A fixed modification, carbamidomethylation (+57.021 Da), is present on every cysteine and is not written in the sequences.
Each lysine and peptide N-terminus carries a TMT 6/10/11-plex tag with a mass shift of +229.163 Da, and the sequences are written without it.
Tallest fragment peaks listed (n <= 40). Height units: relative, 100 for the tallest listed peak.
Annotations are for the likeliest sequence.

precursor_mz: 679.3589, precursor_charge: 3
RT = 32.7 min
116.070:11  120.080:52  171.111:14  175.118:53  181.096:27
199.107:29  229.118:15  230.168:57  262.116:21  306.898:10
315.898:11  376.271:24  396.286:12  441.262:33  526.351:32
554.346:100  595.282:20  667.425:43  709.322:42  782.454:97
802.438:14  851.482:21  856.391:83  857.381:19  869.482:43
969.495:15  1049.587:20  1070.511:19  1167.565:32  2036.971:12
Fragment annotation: 175.118 -> y1; 181.096 -> y3²⁺; 595.282 -> y5; 709.322 -> y6; 856.391 -> y7; 969.495 -> y8; 1070.511 -> y9; 1167.565 -> y10; 441.262 -> b3; 554.346 -> b4; 667.425 -> b5; 782.454 -> b6; 869.482 -> b7; 851.482 -> b7-H2O; 1049.587 -> b9-H2O; 526.351 -> a4; 171.111 -> int(GL); 199.107 -> int(PT); 229.118 -> int(LD); 262.116 -> int(FN); 120.080 -> imm(F); 230.168 -> cleaved tag
Best hit: GPGLLDSPTIFNFSADR
How sure: firm
Formula: C89[13C]4H143N22[15N]O28 | Calculated monoisotopic mass: 2035.0577 Da | Precursor mass error: -1.4 ppm | Share of listed intensity explained: 88% | Cleavages seen: 12 of 16 | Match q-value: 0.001 | Measured neutral mass: 2035.055 Da | Order not fixed by the main ion series: G1-G3, F13-S14, A15-D16

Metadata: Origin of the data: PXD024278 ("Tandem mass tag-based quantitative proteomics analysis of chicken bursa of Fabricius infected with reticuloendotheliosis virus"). Species sampled: Gallus gallus. The sample: strain: specific-pathogen-free chicken; material: bursa of Fabricius; fraction: 8. Digestion of the proteins employed trypsin. Instrument = Q Exactive Plus; fragmentation = HCD.